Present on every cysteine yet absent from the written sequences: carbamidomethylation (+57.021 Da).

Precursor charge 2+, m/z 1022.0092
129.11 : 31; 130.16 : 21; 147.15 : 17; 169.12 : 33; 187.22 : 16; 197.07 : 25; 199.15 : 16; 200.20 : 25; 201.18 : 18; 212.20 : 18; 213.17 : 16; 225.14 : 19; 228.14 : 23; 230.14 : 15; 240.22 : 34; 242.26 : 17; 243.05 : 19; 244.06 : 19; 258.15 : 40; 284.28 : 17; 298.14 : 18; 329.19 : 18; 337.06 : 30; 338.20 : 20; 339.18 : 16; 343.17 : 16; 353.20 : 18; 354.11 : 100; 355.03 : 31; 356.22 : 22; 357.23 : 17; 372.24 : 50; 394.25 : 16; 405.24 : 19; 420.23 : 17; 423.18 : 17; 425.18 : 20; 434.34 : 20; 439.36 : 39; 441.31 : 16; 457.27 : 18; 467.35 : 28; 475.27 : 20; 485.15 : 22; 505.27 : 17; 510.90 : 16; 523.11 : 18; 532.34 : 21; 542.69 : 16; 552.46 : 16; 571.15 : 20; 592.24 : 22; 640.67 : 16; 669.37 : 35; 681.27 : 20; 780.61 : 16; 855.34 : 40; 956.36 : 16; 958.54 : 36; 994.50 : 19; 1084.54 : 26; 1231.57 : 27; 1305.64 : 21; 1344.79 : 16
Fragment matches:
  147.15 y1+ +K
  532.34 y5+
  669.37 y6+ +H
  855.34 y8+ +GE
  1084.54 y10+ +ND
  542.69 y10++
  1231.57 y11+ +F
  1344.79 y12+ +L
  258.15 b2+ +EQ
  372.24 b3+ +N
  485.15 b4+ +L
  129.11 y1-H2O+
  242.26 y2-H2O+
  240.22 b2-H2O+
  354.11 b3-H2O+
  230.14 a2+
  457.27 a4+
  355.03 b3-H2O+ isotope
Proposed sequence: EQNLITLFNDGEHSQGLK, secure, 99%
Modified residues: none; Elemental formula: C88H139N25O31; Calculated mass: 2042.0069 Da; Mass error: -1.5 ppm; Matched intensity: 38%; Protein match: Erythroid differentiation-related factor 1 (EDRF1, Q3B7T1); Protein positions: 284-301; Protein's organism: Homo sapiens; Order not shown by the fragments: E1-Q2, I5-T6, N9-D10, G11-E12, S14-L17

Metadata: The sample is from Homo sapiens. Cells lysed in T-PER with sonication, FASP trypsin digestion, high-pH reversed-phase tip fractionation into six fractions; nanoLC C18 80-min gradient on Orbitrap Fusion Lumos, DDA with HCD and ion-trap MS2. Sample conditions: run type: fraction series; strain: HCCLM3; material: cultured cells; health: hepatocellular carcinoma; medium: DMEM with 10% fetal bovine serum; extract: whole-cell lysate tryptic peptides, high-pH reversed-phase fractionated; fraction: 4. The enzyme used for digestion was trypsin. The experiment used HCD for fragmentation. The fragment scans are low resolution (about ±0.5 m/z).